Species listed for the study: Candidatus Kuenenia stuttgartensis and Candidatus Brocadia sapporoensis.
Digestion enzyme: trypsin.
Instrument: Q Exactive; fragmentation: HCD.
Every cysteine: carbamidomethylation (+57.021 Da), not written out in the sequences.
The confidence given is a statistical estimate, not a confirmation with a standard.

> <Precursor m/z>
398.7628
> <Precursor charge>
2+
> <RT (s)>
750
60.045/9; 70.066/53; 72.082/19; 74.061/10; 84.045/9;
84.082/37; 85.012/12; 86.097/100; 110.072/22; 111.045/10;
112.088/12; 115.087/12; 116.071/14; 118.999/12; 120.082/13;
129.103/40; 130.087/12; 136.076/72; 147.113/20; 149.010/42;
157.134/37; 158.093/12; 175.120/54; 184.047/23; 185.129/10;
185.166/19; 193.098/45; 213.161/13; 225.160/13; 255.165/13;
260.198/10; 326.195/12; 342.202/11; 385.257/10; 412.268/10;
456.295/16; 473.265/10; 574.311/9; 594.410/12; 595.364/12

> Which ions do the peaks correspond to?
{"175.120": "y(1)", "385.257": "y(3)", "456.295": "y(4)", "185.129": "b(2)", "412.268": "b(4)", "255.165": "b(5)++", "158.093": "y(1)-NH3", "595.364": "y(5)-NH3", "157.134": "a(2)", "70.066": "immonium P", "86.097": "immonium L/I", "112.088": "immonium R-NH3"}

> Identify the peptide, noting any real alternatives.
ALRAPLR
Assignment confidence: 99%
Could also be: none in contention